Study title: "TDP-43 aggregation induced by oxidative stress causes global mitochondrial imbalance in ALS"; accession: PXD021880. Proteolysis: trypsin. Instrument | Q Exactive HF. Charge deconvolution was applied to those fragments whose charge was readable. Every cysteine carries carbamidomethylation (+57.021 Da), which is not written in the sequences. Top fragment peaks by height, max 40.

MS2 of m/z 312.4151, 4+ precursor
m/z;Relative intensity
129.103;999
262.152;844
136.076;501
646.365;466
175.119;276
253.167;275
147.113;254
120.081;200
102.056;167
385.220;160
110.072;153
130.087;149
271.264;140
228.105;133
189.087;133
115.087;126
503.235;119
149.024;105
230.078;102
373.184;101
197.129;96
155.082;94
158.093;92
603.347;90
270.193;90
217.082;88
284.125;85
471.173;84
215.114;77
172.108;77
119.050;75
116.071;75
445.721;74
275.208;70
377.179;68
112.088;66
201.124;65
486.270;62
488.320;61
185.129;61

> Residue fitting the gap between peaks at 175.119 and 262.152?
The two peaks differ by 87.033; this matches serine (S), residue mass 87.032.

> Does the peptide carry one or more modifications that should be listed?
The answer is no.

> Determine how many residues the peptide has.
10 residues.

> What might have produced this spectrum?
LKDEDLRDSR, very strong, 99%

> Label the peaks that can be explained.
102.056 imm E
112.088 imm R-NH3
158.093 y(1)-NH3
175.119 y(1)
262.152 y(2)
377.179 y(3)
385.220 DLR internal
445.721 y(7)^2
503.235 y(8)^2
646.365 y(5)

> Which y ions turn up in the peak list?
y1, y2, y3, y5, y7 and y8.

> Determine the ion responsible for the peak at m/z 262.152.
The identity of the m/z 262.152 peak is y(2): the last 2 residues (SR), charge 1+.

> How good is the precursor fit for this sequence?
m/z (calc) = 312.4151; error = 0.0 ppm.

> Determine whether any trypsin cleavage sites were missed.
The count is 2, after K2 and R7.